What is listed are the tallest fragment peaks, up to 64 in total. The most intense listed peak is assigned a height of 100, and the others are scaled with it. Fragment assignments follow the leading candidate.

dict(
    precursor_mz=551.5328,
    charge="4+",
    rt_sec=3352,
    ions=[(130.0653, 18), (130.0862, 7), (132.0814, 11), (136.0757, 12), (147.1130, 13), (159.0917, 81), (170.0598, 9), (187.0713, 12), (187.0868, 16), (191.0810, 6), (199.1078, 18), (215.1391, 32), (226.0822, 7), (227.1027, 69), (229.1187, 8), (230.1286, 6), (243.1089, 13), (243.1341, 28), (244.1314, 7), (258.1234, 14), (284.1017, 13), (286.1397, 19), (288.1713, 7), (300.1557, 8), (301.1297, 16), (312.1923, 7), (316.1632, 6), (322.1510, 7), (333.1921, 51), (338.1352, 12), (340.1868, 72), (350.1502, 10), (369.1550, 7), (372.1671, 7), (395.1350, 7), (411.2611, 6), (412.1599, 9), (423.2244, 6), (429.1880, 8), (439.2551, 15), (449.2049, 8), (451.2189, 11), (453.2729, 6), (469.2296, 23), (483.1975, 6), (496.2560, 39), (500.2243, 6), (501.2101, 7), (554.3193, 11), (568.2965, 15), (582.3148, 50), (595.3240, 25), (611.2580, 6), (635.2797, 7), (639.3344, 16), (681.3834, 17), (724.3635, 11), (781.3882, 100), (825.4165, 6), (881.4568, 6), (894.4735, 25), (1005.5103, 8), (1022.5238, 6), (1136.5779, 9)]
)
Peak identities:
147.11 → y1 +K
333.19 → y2 +W
496.26 → y3 +Y
595.32 → y4 +V
724.36 → y5 +E
781.39 → y6 +G
894.47 → y7 +L
1022.52 → y8 +Q
1136.58 → y9 +N
243.13 → b2 +LE
340.19 → b3 +P
469.23 → b4 +E
582.31 → b5 +L
681.38 → b6 +V
881.46 → b8 +EA
130.09 → y1-NH3
316.16 → y2-NH3
1005.51 → y8-NH3
451.22 → b4-H2O
215.14 → a2
312.19 → a3
554.32 → a5
187.07 → int. GE
199.11 → int. EP-CO
227.10 → int. EP
229.12 → int. VE
230.13 → int. AW-CO
243.11 → int. NQ
258.12 → int. AW
286.14 → int. GEV
300.16 → int. VEA
301.13 → int. WN
350.15 → int. YW
372.17 → int. AWN
429.19 → int. WNQ
439.26 → int. PELV
449.20 → int. GEVY
500.22 → int. AWNQ
501.21 → int. EAWN
568.30 → int. PELVE
639.33 → int. PELVEA
136.08 → immonium Y
159.09 → immonium W
Best candidate: LEPELVEAWNQLGEVYWK [99%]
Mass error: +1.1 ppm
Intensity explained: 84%
Cleavages seen: 15 of 17
Source protein: Tetratricopeptide repeat protein 5 (TTC5, Q8N0Z6)
Species: Homo sapiens
Measured neutral mass: 2202.102 Da
Order not fixed by the main ion series: L1-E2, E7-A8

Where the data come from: Sample species: Homo sapiens. Cleaved with trypsin. Fragmentation was done with HCD.